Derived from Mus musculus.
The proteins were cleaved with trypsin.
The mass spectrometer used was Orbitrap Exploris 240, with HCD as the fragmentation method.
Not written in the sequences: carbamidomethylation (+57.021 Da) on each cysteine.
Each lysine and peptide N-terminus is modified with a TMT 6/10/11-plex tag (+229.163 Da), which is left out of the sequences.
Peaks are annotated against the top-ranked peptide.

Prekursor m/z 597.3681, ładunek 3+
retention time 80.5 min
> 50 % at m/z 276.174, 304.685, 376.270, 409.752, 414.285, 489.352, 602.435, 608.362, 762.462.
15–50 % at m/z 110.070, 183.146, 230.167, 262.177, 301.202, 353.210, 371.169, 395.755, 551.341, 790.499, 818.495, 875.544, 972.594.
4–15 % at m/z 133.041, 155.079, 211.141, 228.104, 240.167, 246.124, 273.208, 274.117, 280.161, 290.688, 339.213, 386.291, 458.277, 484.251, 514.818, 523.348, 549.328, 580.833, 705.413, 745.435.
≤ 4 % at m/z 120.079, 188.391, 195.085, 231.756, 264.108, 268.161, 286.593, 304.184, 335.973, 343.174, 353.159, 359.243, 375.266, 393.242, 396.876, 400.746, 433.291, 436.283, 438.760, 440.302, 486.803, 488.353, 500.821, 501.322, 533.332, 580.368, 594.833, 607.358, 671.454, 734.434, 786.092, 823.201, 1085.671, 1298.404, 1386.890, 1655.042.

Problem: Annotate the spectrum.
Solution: y1 +K at 376.27, y2 +L at 489.35, y3 +L at 602.44, y4 +C at 762.46, y5 +L at 875.54, y6 +P at 972.59, y6++ at 486.80, y7 +L at 1085.67, b1 +A at 301.20, b2 +L at 414.29, b3 +H at 551.34, b3++ at 276.17, b4 +G at 608.36, b4++ at 304.69, b5 +P at 705.41, b5++ at 353.21, b6 +L at 818.50, b6++ at 409.75, b7++ +P at 458.28, b8++ +L at 514.82, b9++ +C at 594.83, y1-NH3 at 359.24, y4-NH3 at 745.44, b3-H2O at 533.33, b6-H2O++ at 400.75, a1 at 273.21, a2 at 386.29, a3 at 523.35, a4 at 580.37, a6 at 790.50, internal-GP at 155.08, internal-PL-CO at 183.15, internal-HG at 195.09, internal-PL at 211.14, internal-LC-CO at 246.12, internal-GPL at 268.16, internal-LC at 274.12, internal-PLC at 371.17, internal-LPLC at 484.25, H immonium at 110.07, C(cam) immonium at 133.04, intact tag at 230.17

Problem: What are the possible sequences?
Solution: ALHGPLPLCLLK
Assignment confidence: almost certain

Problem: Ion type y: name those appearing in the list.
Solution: y1, y2, y3, y4, y5, y6 and y7.